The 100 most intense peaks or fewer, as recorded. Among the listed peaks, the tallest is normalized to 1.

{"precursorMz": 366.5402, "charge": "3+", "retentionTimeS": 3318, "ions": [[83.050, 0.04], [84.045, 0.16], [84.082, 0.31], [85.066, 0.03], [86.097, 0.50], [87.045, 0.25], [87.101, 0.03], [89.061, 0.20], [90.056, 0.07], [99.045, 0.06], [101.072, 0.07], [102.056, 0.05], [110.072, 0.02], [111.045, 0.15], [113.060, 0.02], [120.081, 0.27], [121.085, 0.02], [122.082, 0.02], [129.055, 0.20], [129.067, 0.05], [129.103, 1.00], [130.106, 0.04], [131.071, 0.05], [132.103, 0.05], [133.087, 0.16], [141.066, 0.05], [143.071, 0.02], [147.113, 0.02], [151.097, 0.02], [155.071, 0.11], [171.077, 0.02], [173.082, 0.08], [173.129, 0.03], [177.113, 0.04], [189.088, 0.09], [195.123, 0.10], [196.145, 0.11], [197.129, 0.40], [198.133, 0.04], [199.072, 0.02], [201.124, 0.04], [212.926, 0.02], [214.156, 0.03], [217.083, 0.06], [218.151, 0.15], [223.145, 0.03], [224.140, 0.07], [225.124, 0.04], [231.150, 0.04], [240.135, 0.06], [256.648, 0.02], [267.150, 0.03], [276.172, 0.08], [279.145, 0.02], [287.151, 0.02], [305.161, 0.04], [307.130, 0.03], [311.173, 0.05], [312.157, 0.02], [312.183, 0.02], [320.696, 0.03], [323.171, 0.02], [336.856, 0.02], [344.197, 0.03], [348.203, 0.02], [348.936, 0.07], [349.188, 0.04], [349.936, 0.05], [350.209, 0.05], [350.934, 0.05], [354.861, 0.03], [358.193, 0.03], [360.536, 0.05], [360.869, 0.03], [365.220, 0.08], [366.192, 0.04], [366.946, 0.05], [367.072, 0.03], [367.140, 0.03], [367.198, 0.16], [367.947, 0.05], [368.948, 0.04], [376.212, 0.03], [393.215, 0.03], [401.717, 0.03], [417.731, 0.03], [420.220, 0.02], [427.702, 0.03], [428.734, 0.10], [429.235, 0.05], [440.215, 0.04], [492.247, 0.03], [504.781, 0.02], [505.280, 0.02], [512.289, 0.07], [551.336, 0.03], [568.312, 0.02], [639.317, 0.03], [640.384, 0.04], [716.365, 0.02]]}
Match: QLSEKFFKA [near certain]
Modified residues: none
Calculated monoisotopic mass: 1096.5917 Da
Error: +6.4 ppm
Bond coverage: 5 of 8
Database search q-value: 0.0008
Source protein: DNA topoisomerase 2-beta (TOP2B, Q02880)
Neutral mass: 1096.599 Da
Residues the ladder does not order: Q1-L2, S3-E4
Ions assigned:
mz,ion
84.045,imm E-H2O
84.082,imm K-NH3
86.097,imm L/I
87.101,imm L/I 13C
90.056,y1+
101.072,a1+
102.056,imm E
120.081,imm F
121.085,imm F 13C
201.124,y2-NH3+
214.156,a2+
218.151,y2+
224.140,b2-H2O+
225.124,b2-NH3+
256.648,y4++
311.173,b3-H2O+
312.157,b3-NH3+
312.183,y5-NH3++
320.696,y5++
358.193,b6-H2O++
360.536,precursor-H2O+++
360.869,precursor-H2O+++ 13C
376.212,y6-H2O++
420.220,y7-NH3++
428.734,y7++
429.235,y7++ 13C
440.215,b4-H2O+
492.247,int(SEKF)
504.781,b8++
505.280,b8++ 13C
512.289,y4+
551.336,int(KFFK)
568.312,b5-H2O+
640.384,y5+
716.365,b6-NH3+

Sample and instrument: The sample material stems from Homo sapiens. Sample details: strain: HAP1; material: cultured cells; extract: HLA class I immunopeptides (W6/32 immunoprecipitation). Was there a digestion step? No, the peptides were measured without protease treatment. Instrument = Q Exactive HF; fragmentation = HCD.